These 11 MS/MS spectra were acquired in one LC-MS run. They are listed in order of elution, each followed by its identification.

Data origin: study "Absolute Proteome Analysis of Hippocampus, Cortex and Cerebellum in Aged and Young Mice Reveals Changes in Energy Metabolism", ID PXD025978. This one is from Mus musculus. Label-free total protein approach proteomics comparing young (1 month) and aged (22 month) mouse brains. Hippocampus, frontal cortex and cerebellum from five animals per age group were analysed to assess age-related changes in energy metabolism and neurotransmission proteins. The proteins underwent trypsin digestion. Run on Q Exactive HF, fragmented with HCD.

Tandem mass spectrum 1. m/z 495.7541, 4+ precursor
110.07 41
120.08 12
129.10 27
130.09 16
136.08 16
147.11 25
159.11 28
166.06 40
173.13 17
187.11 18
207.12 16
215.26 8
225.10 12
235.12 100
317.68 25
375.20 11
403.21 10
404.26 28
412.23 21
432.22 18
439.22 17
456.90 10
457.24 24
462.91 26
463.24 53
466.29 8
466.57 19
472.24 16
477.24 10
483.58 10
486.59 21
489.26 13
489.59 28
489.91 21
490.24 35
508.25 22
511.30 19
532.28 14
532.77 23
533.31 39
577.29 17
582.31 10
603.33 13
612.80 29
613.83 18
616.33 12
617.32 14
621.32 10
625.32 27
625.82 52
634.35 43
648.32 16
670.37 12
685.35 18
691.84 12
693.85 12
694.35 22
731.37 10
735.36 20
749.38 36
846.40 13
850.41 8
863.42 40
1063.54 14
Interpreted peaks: 147.11 y1, 477.24 y8^2, 577.29 y10^2, 612.80 y11^2, 648.32 y12^2, 691.84 y13^2, 735.36 y14^2, 412.23 b4, 511.30 b5, 129.10 y1-18, 130.09 y1-17, 110.07 imm. H
Matches:
* RPASVSSAAAEHEAREPSK | 90%
Intensity explained: 18%

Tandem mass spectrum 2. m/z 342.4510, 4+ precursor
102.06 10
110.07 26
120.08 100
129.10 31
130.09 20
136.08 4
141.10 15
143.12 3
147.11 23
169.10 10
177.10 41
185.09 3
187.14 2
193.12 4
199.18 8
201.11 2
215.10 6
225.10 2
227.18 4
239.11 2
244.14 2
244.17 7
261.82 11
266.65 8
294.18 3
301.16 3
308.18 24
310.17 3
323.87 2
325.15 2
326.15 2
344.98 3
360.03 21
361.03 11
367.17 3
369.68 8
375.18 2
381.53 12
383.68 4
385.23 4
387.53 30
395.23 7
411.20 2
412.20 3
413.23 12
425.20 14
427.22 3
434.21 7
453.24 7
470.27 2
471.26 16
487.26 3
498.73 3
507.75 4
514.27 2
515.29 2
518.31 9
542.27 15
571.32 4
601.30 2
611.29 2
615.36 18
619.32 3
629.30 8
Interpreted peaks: 147.11 y1, 518.31 y5, 615.36 y6, 308.18 y6^2, 261.82 y8^3, 571.32 y12^2, 471.26 b5, 129.10 y1-18, 130.09 y1-17, 453.24 b5-18
Matches:
* KPSASLPAPSGARK | 90%
Intensity explained: 26%

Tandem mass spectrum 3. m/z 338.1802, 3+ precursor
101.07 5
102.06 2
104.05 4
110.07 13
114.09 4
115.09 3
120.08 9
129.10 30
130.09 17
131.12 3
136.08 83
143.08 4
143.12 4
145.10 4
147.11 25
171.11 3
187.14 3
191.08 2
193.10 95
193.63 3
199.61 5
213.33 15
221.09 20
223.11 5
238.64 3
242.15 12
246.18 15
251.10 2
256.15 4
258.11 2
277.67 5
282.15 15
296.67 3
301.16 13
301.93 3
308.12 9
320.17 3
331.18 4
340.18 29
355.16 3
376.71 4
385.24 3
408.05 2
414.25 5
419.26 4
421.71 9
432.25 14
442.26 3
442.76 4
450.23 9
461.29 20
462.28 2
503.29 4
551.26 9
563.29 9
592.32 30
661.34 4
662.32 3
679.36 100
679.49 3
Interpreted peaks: 147.11 y1, 461.29 y4, 592.32 y5, 296.67 y5^2, 679.36 y6, 340.18 y6^2, 421.71 y7^2, 450.23 y8^2, 171.11 b2, 129.10 y1-18, 130.09 y1-17, 661.34 y6-18, 662.32 y6-17, 331.18 y6-18^2, 143.12 a2, 193.10 int. GY-28, 221.09 int. GY, 223.11 int. YS-28, 251.10 int. YS, 308.12 int. GYS, 104.05 imm. M, 136.08 imm. Y
Matches:
* LGYSMTRGK | 99%
Intensity explained: 70%

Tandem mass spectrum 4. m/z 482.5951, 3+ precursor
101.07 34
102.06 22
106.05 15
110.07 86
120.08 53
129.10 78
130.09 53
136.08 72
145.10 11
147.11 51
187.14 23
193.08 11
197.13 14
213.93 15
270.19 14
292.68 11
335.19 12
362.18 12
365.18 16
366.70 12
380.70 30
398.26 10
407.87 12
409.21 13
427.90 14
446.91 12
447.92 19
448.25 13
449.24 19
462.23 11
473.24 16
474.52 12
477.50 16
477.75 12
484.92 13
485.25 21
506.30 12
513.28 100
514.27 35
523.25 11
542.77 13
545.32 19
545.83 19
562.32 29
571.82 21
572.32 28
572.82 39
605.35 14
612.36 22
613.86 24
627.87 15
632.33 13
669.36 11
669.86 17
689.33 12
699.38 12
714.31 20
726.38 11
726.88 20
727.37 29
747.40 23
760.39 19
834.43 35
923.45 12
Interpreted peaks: 147.11 y1, 335.19 y3, 449.24 y4, 562.32 y5, 747.40 y7, 834.43 y8, 270.19 b2, 398.26 b3, 513.28 b4, 612.36 b5, 699.38 b6, 129.10 y1-18, 130.09 y1-17, 101.07 imm. Q
Matches:
* RLQDVSGQLNSTK | 99%
Intensity explained: 33%

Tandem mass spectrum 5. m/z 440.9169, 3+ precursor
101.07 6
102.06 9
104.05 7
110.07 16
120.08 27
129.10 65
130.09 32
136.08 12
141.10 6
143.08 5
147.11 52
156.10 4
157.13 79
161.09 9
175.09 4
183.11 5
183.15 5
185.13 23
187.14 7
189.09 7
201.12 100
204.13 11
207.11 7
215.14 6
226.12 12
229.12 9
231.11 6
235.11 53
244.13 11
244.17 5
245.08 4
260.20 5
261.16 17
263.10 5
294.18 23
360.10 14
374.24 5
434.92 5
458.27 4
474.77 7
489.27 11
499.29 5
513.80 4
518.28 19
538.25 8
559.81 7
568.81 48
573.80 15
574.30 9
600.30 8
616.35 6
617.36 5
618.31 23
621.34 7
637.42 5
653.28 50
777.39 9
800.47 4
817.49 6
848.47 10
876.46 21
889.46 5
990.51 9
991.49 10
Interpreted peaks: 147.11 y1, 261.16 y2, 817.49 y7, 474.77 y8^2, 518.28 y9^2, 568.81 y10^2, 185.13 b2, 129.10 y1-18, 130.09 y1-17, 244.13 y2-17, 800.47 y7-17, 559.81 y10-18^2, 616.35 y11-18^2, 157.13 a2, 434.92 prec-18^3, 458.27 int. SRTL, 104.05 imm. M
Matches:
* ALTSMSRTLVNK | 99%
Intensity explained: 40%

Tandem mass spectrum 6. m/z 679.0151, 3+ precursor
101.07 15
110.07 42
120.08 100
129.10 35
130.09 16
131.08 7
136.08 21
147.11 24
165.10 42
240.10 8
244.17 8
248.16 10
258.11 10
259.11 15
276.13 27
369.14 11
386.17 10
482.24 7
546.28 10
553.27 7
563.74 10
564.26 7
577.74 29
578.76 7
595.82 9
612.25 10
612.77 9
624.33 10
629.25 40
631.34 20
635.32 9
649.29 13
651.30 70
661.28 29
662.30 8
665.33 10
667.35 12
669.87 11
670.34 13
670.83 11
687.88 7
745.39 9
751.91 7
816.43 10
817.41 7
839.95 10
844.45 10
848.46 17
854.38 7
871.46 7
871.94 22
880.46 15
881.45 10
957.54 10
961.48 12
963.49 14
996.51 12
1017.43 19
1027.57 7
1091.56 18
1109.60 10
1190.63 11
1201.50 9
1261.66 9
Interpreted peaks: 147.11 y1, 848.46 y7, 963.49 y8, 1091.56 y9, 546.28 y9^2, 1190.63 y10, 595.82 y10^2, 1261.66 y11, 631.34 y11^2, 687.88 y12^2, 751.91 y13^2, 816.43 y14^2, 880.46 y15^2, 276.13 b2, 661.28 b5, 129.10 y1-18, 130.09 y1-17, 871.46 y15-18^2, 871.94 y15-17^2, 259.11 b2-17, 386.17 int. QQE, 101.07 imm. Q, 120.08 imm. F
Matches:
* FQQEQLAVQDEM(ox)VRVAK | 99%
Intensity explained: 43%

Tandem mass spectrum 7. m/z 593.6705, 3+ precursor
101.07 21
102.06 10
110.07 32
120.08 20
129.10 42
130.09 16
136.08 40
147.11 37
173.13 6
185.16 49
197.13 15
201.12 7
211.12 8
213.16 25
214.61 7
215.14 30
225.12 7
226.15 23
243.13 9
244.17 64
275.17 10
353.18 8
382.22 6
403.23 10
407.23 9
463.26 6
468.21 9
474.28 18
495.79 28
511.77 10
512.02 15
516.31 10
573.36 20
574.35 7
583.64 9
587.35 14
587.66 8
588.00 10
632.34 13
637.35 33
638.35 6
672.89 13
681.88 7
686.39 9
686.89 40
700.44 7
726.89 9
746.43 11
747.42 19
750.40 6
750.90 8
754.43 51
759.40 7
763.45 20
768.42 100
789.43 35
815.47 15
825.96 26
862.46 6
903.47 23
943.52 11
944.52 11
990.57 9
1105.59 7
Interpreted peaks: 147.11 y1, 244.17 y2, 407.23 y3, 763.45 y6, 990.57 y9, 495.79 y9^2, 1105.59 y10, 474.28 b4, 573.36 b5, 789.43 b7, 903.47 b9, 637.35 b12^2, 686.89 b13^2, 768.42 b14^2, 129.10 y1-18, 130.09 y1-17, 226.15 y2-18, 746.43 y6-17, 211.12 b2-17, 587.66 prec-18^3, 588.00 prec-17^3, 173.13 int. VT-28, 197.13 int. IT-18, 201.12 int. VT, 215.14 int. IT, 120.08 imm. F, 136.08 imm. Y
Matches:
* ARFVVTDGGITRVYPK | 99%
Intensity explained: 58%

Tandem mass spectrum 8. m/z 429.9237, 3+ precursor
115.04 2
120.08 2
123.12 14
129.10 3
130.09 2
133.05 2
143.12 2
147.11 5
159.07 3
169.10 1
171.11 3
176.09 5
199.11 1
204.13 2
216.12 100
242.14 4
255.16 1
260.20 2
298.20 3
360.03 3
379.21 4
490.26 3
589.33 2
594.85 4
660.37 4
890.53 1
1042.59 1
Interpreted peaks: 147.11 y1, 204.13 y3^2, 890.53 y7, 594.85 y10^2, 130.09 y1-17, 129.10 a2, 120.08 imm. F
Matches:
* VGLQVNRNLFK | 90%
Intensity explained: 10%

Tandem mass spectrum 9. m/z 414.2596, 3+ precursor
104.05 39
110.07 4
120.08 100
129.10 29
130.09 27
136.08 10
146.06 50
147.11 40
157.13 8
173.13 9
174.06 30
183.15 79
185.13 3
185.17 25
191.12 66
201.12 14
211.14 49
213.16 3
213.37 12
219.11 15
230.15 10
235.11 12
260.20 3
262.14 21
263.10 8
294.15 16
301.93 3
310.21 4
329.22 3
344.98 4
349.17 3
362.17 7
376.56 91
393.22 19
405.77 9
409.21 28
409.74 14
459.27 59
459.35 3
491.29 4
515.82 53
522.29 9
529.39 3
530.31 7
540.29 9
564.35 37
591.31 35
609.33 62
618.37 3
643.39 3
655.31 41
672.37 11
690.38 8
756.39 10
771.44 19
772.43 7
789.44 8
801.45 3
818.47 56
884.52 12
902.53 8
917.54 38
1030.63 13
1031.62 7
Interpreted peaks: 147.11 y1, 262.14 y2, 349.17 y3, 818.47 y7, 409.74 y7^2, 917.54 y8, 459.27 y8^2, 1030.63 y9, 515.82 y9^2, 564.35 y10^2, 376.56 y10^3, 211.14 b2, 129.10 y1-18, 130.09 y1-17, 801.45 y7-17, 183.15 a2, 310.21 int. PLV
Matches:
* LPLVSLRISDK | 99%
Intensity explained: 44%

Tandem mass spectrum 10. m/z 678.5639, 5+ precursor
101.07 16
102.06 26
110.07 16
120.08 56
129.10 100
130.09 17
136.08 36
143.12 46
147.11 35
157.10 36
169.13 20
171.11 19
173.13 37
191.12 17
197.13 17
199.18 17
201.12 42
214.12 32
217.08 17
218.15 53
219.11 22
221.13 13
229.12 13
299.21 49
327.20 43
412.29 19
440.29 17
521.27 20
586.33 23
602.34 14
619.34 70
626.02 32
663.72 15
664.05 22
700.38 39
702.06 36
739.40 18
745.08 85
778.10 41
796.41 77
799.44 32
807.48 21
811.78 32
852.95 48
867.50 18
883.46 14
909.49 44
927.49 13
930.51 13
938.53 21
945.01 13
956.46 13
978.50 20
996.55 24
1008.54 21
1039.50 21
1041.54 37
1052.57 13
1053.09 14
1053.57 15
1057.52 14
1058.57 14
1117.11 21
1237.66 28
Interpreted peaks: 147.11 y1, 218.15 y2, 586.33 y5, 700.38 y6, 799.44 y7, 927.49 y8, 1041.54 y9, 521.27 y9^2, 1237.66 y11, 619.34 y11^2, 867.50 y15^2, 602.34 y16^3, 938.53 y17^2, 626.02 y17^3, 663.72 y18^3, 702.06 y19^3, 1117.11 y20^2, 745.08 y20^3, 778.10 y21^3, 811.78 y22^3, 157.10 b2, 214.12 b3, 327.20 b4, 440.29 b5, 956.46 b10, 1057.52 b11, 130.09 y1-17, 201.12 y2-17, 909.49 y8-18, 1039.50 b11-18, 129.10 a2, 299.21 a4, 412.29 a5, 143.12 int. GI-28, 169.13 int. PV-28, 171.11 int. GI, 197.13 int. PV, 217.08 int. SE, 229.12 int. VE, 101.07 imm. Q, 102.06 imm. E, 664.05 y18^3+i
Matches:
* GVGIISEGNETVEDIAARLNIPVNQVNPRDAK | 99%
Intensity explained: 71%

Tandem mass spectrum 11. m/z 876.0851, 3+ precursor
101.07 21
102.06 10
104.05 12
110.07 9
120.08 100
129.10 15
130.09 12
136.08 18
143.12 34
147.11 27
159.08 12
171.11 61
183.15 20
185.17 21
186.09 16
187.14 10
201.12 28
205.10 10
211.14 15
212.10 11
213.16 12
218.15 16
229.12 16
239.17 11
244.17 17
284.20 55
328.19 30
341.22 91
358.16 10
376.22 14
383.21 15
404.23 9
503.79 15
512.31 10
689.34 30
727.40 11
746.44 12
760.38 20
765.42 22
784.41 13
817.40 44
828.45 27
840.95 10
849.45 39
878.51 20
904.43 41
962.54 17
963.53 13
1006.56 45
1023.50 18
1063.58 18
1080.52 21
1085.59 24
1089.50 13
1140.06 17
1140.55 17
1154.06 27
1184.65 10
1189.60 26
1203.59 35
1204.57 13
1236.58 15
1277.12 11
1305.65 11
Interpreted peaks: 147.11 y1, 218.15 y2, 376.22 y4, 746.44 y8, 849.45 y9, 962.54 y10, 1063.58 y11, 159.08 b2, 129.10 y1-18, 130.09 y1-17, 201.12 y2-17, 212.10 b3-18, 104.05 imm. M
Matches:
* ASANMDLMRADMGGAATICSAIVSAAK | 90%
Intensity explained: 16%